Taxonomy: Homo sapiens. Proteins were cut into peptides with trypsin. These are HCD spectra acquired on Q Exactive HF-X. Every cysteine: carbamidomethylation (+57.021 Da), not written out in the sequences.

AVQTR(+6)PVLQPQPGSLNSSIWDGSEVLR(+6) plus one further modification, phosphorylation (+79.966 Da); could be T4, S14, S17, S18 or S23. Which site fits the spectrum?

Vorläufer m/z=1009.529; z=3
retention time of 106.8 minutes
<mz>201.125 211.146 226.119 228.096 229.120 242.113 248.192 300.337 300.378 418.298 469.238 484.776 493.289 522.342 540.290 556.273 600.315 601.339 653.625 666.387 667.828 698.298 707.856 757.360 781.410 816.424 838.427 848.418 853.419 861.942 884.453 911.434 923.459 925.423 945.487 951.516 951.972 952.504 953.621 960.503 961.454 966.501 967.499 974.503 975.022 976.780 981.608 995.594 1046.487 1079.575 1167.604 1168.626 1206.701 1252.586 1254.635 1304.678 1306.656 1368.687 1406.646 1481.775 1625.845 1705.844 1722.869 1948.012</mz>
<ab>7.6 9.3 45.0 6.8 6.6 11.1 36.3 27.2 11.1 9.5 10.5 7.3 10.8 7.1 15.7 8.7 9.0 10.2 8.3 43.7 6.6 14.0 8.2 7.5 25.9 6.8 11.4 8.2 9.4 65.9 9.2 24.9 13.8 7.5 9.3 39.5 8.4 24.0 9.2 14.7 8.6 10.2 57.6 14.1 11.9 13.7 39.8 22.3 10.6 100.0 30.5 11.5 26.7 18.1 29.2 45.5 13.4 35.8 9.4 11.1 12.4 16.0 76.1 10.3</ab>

Localization to T4 is in line with y16(2+) at 861.942, b9 at 1079.575 and y16 at 1722.869; localization to S14 is not. On the basis of y16(2+) at 861.942, b9 at 1079.575 and y16 at 1722.869, the site that fits is T4, not S17. The ions y16(2+) at 861.942, b9 at 1079.575 and y16 at 1722.869 fit T4 and not S18. The answer is T4, corresponding to AVQT(ph)R(+6)PVLQPQPGSLNSSIWDGSEVLR(+6).

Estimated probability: 0.99
Fragment matches:
y4: 522.342
y6: 666.387
y7: 781.410
y8: 967.499
y10: 1167.604
y11: 1254.635
y12: 1368.687
y13: 1481.775
y15: 1625.845
y16: 1722.869
y16(2+): 861.942
y18: 1948.012
y18(2+): 974.503
b7: 838.427
b8: 951.516
b9: 1079.575
b9(2+): 540.290
b11: 1304.678
y16-NH3: 1705.844
y16-NH3(2+): 853.419
b9-H3PO4: 981.608
b11-H3PO4: 1206.701
int SL: 201.125
int QP: 226.119
int EV: 229.120
int PGS: 242.113
int PGSLN: 469.238
int PGSLNS: 556.273